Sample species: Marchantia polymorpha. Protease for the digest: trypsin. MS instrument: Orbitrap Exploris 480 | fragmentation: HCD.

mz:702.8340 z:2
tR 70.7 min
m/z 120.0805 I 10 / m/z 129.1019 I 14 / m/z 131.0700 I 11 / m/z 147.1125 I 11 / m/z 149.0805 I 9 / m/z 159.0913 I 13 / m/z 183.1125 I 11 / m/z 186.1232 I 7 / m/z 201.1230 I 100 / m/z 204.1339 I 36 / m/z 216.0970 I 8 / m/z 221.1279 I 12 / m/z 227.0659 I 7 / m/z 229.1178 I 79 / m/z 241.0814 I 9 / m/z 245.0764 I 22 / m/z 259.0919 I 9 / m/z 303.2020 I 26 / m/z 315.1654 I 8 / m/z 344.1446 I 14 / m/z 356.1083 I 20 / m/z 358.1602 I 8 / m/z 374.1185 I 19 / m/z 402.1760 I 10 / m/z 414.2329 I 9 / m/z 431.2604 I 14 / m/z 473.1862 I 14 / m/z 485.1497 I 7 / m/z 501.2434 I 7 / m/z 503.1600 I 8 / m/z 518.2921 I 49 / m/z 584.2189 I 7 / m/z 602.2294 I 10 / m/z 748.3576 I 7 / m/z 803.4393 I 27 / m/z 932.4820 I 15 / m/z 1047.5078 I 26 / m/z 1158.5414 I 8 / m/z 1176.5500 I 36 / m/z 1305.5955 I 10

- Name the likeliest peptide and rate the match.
  VEEDEVWSQVGK (0.99)

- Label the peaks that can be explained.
  y1 = 147.1125 | y2 = 204.1339 | y3 = 303.2020 | y4 = 431.2604 | y5 = 518.2921 | y7 = 803.4393 | y8 = 932.4820 | y9 = 1047.5078 | y10 = 1176.5500 | y11 = 1305.5955 | b2 = 229.1178 | b3 = 358.1602 | b4 = 473.1862 | b5 = 602.2294 | y1-H2O = 129.1019 | y2-H2O = 186.1232 | y4-NH3 = 414.2329 | y10-H2O = 1158.5414 | b5-H2O = 584.2189 | a2 = 201.1230 | internal SQ = 216.0970 | internal ED-H2O = 227.0659 | internal EE-H2O = 241.0814 | internal ED = 245.0764 | internal EE = 259.0919 | internal SQV = 315.1654 | internal DEV = 344.1446 | internal EED-H2O = 356.1083 | internal EED = 374.1185 | internal WSQ = 402.1760 | internal VWSQ = 501.2434 | internal EEDE = 503.1600 | W immonium = 159.0913

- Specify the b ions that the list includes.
  b2, b3, b4 and b5.

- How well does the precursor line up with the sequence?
  The expected m/z is 702.8357, making the error -2.4 ppm.

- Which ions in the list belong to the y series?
  y1, y2, y3, y4, y5, y7, y8, y9, y10 and y11.